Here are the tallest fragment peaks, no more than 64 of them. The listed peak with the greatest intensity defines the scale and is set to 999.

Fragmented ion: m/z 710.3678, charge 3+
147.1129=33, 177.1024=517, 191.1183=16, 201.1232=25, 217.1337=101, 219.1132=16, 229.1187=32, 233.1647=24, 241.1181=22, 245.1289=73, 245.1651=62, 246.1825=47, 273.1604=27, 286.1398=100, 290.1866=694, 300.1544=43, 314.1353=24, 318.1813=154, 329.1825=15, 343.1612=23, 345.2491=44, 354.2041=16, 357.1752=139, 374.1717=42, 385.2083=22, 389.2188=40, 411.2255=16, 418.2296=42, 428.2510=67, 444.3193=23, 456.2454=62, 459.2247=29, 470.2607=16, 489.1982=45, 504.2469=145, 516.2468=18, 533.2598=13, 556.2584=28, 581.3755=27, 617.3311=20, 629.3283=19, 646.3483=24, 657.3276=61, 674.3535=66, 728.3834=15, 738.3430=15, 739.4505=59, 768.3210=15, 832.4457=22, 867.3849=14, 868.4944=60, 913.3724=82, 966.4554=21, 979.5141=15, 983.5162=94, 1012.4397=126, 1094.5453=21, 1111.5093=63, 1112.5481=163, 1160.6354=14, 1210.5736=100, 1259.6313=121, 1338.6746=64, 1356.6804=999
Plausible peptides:
1. (+57.02)-FLADLGVPFEDEGTHVVVK: more likely than not
Peak identities:
147.1129=33 y1, 177.1024=517 a1, 191.1183=16 ?, 201.1232=25 internal DL-CO, 217.1337=101 internal PF-CO, 219.1132=16 ?, 229.1187=32 internal DL, 233.1647=24 ?, 241.1181=22 ?, 245.1289=73 internal PF, 245.1651=62 ?, 246.1825=47 y2, 273.1604=27 ?, 286.1398=100 internal DLG, 290.1866=694 a2, 300.1544=43 internal LAD, 314.1353=24 ?, 318.1813=154 b2, 329.1825=15 ?, 343.1612=23 ?, 345.2491=44 y3, 354.2041=16 ?, 357.1752=139 internal ADLG, 374.1717=42 internal PFE, 385.2083=22 internal DLGV, 389.2188=40 b3, 411.2255=16 ?, 418.2296=42 ?, 428.2510=67 ?, 444.3193=23 y4, 456.2454=62 ?, 459.2247=29 ?, 470.2607=16 ?, 489.1982=45 internal PFED, 504.2469=145 b4, 516.2468=18 ?, 533.2598=13 ?, 556.2584=28 ?, 581.3755=27 y5, 617.3311=20 b5, 629.3283=19 ?, 646.3483=24 ?, 657.3276=61 ?, 674.3535=66 b6, 728.3834=15 y13(2+), 738.3430=15 ?, 739.4505=59 y7, 768.3210=15 ?, 832.4457=22 ?, 867.3849=14 ?, 868.4944=60 y8, 913.3724=82 ?, 966.4554=21 ?, 979.5141=15 ?, 983.5162=94 y9, 1012.4397=126 ?, 1094.5453=21 y10-H2O, 1111.5093=63 ?, 1112.5481=163 y10, 1160.6354=14 ?, 1210.5736=100 ?, 1259.6313=121 y11, 1338.6746=64 y12-H2O, 1356.6804=999 y12

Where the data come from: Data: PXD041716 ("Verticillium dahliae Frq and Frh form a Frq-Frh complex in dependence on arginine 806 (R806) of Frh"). Organism: Verticillium dahliae JR2. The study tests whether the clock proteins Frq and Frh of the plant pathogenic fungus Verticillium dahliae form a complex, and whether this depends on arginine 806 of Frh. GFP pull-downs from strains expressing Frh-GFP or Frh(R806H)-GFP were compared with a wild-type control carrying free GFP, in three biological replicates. Mycelia grown 2 days in simulated xylem medium in light; GFP-trap pull-down; chloroform-methanol extraction; trypsin digestion with RapiGest; StageTip cleanup; LC-MS/MS on Q Exactive HF (HCD); MaxQuant/Perseus label-free analysis. Experimental condition: strain: JR2; material: mycelium; medium: simulated xylem medium; time: 2 days; extract: GFP pull-down eluate. For digestion, trypsin was used. Analysis was carried out on Q Exactive HF. Processing: isotope clusters collapsed and converted to charge 1; other peaks left as measured.